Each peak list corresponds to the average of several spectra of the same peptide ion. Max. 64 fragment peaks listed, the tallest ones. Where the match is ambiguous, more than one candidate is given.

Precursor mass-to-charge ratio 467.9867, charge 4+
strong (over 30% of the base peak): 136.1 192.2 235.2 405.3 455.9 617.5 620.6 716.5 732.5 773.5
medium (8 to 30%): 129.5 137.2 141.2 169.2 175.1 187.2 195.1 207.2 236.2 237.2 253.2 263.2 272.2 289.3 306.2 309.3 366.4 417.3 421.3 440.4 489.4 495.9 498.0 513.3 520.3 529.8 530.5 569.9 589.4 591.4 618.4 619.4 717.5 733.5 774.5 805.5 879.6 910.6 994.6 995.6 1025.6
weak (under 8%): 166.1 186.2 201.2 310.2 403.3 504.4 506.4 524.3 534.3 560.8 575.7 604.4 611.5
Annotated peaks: 417.3: y3, 530.5: y4, 617.5: y5, 309.3: y5^2, 732.5: y6, 879.6: y7, 440.4: y7^2, 994.6: y8, 498.0: y8^2, 529.8: y14^3, 186.2: b2, 495.9: b10^2, 513.3: y4-NH3, 716.5: y13-H2O^2, 169.2: b2-NH3, 403.3: b4-NH3, 589.4: b6-NH3, 618.4: y5+i, 733.5: y6+i, 995.6: y8+i
Possible sequences:
1. ANPHADIGVDFDSINRK (prob. 99%)
Modified residues: none | Calculated mass: 1867.9177 Da | Share of listed intensity explained: 29% | Backbone bonds with an ion: 8 of 16

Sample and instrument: The sample was obtained from Zea mays. Precursor fragmentation: HCD. Fragments were measured at unit resolution, so match them within 0.5 m/z.